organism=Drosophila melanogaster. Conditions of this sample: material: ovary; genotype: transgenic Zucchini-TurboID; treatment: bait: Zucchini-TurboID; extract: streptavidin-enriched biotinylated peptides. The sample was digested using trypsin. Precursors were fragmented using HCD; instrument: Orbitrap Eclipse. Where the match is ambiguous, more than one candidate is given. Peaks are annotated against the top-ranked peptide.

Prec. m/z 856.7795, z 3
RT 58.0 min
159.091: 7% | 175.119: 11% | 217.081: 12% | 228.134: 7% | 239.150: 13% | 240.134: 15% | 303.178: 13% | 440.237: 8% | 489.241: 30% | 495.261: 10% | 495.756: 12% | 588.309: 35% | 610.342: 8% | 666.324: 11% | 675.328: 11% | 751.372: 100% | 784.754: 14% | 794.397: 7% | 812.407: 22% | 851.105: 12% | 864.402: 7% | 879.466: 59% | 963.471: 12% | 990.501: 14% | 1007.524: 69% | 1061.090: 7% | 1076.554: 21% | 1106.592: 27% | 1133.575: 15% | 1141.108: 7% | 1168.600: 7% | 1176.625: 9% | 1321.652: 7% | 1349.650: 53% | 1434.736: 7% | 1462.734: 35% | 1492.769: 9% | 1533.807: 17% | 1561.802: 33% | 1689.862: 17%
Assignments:
ion	m/z
y7	751.372
y9	1007.524
y8	879.466
b12	1349.650
b13	1462.734
y6	588.309
b14	1561.802
y5	489.241
y10	1106.592
b9	1076.554
b15	1689.862
a14	1533.807
b10	1133.575
y21+++	784.754
y9-NH3	990.501
y3	303.178
parent-NH3+++	851.105
y9-NH3++	495.756
b2	217.081
b8	963.471
b12-H2O++	666.324
y1	175.119
b12++	675.328
y9-H2O++	495.261
y14	1492.769
y21++	1176.625
y8++	440.237
y11++	610.342
VQ internal	228.134
y20++	1141.108
b7	864.402
y19++	1061.090
a13	1434.736
a12	1321.652
Ranked matches: {"TDAC(+57.02)FIRVIGSELVQKYVGEGAR": "99%"}
PTMs: carbamidomethylation on C4 | Elemental formula: C112H182N32O35S | Calculated mass: 2567.3166 Da | Matched intensity: 91% | Protein match: 26S proteasome regulatory subunit 7 (Rpt1, Q7KMQ0) | Residues: 233-255 | Species: Drosophila melanogaster | Order not fixed by the main ion series: T1-D2, F5-R7, S11-E12, G19-E20, G21-A22